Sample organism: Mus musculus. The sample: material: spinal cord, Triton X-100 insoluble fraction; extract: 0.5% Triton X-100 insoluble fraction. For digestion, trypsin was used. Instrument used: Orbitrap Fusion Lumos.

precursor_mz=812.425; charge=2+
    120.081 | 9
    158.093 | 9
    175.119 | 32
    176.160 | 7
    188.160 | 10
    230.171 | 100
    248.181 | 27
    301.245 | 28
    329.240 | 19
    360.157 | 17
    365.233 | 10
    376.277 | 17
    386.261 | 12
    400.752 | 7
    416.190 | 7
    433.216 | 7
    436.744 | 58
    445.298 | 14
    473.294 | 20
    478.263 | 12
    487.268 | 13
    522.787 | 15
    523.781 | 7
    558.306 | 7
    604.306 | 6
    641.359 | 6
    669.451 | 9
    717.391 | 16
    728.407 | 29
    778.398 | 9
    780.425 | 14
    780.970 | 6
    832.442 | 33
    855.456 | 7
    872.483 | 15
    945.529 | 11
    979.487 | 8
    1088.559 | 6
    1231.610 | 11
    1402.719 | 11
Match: (+229.16)-VGSPFDLM(+15.99)VSGNR (99%)
Mods: a TMT 6/10/11-plex tag on the N-terminus and oxidation on M8
Chemical formula: C67[13C]4H115N18[15N]O22S
Calculated monoisotopic mass: 1622.8289 Da
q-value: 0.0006
Measured neutral mass: 1622.835 Da
Residues the ladder does not order: P4-D6, M8-V9, S10-N12
Peaks accounted for:
* 230.171 = tag ion
* 832.442 = b6
* 175.119 = y1
* 728.407 = y7-64
* 301.245 = a1
* 473.294 = b3
* 329.240 = b1
* 360.157 = internal-PFD
* 780.425 = p-64^2+
* 445.298 = a3
* 386.261 = b2
* 945.529 = b7
* 1231.610 = y12-64
* 120.081 = immonium F
* 158.093 = y1-17
* 416.190 = y4-17
* 433.216 = y4
Probably co-isolated: (+229.16)-RGTGGVDTAATGSVFDISNLDR, charge 3, m/z 813.42; its peaks: y5 604.306, y6 717.391, b7 872.483, y8 979.487